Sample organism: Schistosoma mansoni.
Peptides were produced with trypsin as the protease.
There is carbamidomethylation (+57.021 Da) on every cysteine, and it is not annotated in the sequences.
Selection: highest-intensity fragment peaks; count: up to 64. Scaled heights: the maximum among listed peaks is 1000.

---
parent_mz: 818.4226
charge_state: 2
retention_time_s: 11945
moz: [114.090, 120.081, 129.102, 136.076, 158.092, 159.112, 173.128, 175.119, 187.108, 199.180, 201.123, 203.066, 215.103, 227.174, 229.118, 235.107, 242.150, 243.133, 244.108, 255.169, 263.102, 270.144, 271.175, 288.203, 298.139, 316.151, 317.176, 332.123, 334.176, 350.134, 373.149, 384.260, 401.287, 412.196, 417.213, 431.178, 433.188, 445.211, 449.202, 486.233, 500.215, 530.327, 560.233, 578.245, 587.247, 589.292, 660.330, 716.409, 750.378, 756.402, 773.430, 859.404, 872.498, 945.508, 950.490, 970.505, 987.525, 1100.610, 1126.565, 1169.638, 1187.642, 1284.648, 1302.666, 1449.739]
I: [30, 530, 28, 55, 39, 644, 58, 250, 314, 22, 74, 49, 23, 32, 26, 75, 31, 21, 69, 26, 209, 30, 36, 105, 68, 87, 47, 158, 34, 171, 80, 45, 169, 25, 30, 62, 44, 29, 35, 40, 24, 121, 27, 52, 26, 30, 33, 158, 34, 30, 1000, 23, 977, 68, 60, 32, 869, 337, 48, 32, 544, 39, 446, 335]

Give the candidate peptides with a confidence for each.
SVFDSLDVGWELLR
Posterior probability: 99%

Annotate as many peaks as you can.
[(120.081, "imm. F"), (158.092, "y1-NH3"), (159.112, "a2"), (173.128, "int(SL-CO)"), (175.119, "y1"), (187.108, "b2"), (199.180, "int(LL-CO)"), (201.123, "int(SL)"), (203.066, "int(DS)"), (215.103, "int(DV)"), (227.174, "int(LL)"), (229.118, "int(LD)"), (235.107, "int(FD-CO)"), (243.133, "int(EL)"), (244.108, "int(GW)"), (263.102, "int(FD)"), (271.175, "y2-NH3"), (288.203, "y2"), (298.139, "int(DSL-H2O)"), (316.151, "int(DSL)"), (332.123, "int(FDS-H2O)"), (334.176, "b3"), (350.134, "int(FDS)"), (373.149, "int(GWE)"), (384.260, "y3-NH3"), (401.287, "y3"), (431.178, "int(DSLD)"), (449.202, "b4"), (486.233, "int(GWEL)"), (530.327, "y4"), (716.409, "y5"), (756.402, "y6-NH3"), (773.430, "y6"), (872.498, "y7"), (970.505, "y8-NH3"), (987.525, "y8"), (1100.610, "y9"), (1169.638, "y10-H2O"), (1187.642, "y10"), (1284.648, "y11-H2O"), (1302.666, "y11"), (1449.739, "y12")]

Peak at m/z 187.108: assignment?
m/z 187.108: b2, the first 2 residues (SV), charge 1+.

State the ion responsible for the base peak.
Assignment for m/z 773.430: y6, i.e. the last 6 residues (GWELLR), charge 1+.

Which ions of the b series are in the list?
b2, b3 and b4.